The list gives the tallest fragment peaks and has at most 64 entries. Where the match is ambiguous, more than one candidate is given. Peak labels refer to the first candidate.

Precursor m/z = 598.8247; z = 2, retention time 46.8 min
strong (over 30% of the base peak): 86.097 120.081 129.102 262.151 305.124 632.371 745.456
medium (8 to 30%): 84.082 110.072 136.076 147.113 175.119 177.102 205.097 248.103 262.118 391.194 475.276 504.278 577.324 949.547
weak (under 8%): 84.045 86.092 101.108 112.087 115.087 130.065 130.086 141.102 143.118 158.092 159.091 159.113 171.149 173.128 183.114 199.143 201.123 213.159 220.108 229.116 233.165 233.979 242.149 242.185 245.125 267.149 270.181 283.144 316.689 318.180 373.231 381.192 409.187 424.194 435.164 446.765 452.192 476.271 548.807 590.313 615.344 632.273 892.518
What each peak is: y1 (175.12), y2 (262.15), y3 (391.19), y4 (504.28), y5 (632.37), y5²⁺ (316.69), y6 (745.46), y6²⁺ (373.23), y7 (892.52), y7²⁺ (446.77), y8 (949.55), y8²⁺ (475.28), y9²⁺ (548.81), b2 (248.10), b3 (305.12), b4 (452.19), y1-NH3 (158.09), y2-NH3 (245.13), y5-NH3 (615.34), a2 (220.11), a4 (424.19), prec-NH3²⁺ (590.31), internal-FG-CO (177.10), internal-FG (205.10), internal-IK (242.19), internal-GFI (318.18), imm(E-H2O) (84.05), imm(K-NH3) (84.08), imm(L/I) (86.10), imm(K) (101.11), imm(R-NH3) (112.09), imm(F) (120.08)
Peptide call: (+43.01)-GFGFIKLESR
Confidence: 99%
Alternative assignments: none in contention
Formula: C55H85N15O15
Mass error: -0.1 ppm
Backbone bonds with an ion: 9 of 9
Protein: Splicing factor, proline- and glutamine-rich (SFPQ, P23246)
Residues: 333-342
Measured neutral mass: 1195.635 Da

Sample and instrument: Organism(s): Homo sapiens. Sample conditions: material: lung tissue; clinical group: lung squamous cell carcinoma tumor; method: label-free LC-MS/MS, Q Exactive, basic reversed-phase fractionation; fraction: bRPLC fraction 09. Digested with trypsin. Fragmentation was done with HCD.